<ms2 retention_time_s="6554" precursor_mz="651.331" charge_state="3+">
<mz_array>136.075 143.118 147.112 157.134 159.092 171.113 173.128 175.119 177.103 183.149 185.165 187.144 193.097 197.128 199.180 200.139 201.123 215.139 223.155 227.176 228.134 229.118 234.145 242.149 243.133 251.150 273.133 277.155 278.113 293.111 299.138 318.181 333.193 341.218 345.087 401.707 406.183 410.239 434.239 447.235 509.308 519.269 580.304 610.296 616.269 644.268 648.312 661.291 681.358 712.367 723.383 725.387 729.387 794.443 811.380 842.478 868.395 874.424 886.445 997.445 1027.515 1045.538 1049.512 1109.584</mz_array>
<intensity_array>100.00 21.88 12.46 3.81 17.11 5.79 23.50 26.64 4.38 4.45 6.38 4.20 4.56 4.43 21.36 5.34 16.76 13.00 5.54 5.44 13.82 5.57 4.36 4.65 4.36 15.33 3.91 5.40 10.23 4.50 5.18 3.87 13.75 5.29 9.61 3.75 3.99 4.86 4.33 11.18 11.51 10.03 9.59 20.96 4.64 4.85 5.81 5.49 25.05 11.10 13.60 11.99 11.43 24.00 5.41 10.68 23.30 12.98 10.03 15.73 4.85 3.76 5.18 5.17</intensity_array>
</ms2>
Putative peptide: [+57.0215]-IGLSVSEVIEGYEIAC[+57.0215]R (probable)
Elemental formula: C84H138N22O29S | Calculated monoisotopic mass: 1950.9721 Da | Bond coverage: 10 of 16 | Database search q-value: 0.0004 | Protein's organism: Homo sapiens | Neutral mass: 1950.971 Da
Fragment assignments:
Imm-Y: 136.075
a1: 143.118
b1: 171.113
y1: 175.119
a2: 200.139
b2: 228.134
b3: 341.218
y3: 406.183
b4-H2O: 410.239
b5-H2O: 509.308
y4: 519.269
y5: 648.312
b7-H2O: 725.387
y6: 811.380
y7: 868.395
y8: 997.445

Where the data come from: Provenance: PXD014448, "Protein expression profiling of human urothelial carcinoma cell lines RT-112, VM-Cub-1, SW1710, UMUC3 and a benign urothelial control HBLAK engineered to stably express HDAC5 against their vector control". Taxonomy: Homo sapiens. Recorded for this sample: strain: VM-CUB-1; material: cultured cells; genotype: empty vector control; health: urothelial carcinoma; medium: DMEM GlutaMAX with 10% fetal calf serum. Digest: trypsin. Which instrument and fragmentation? Q Exactive and HCD.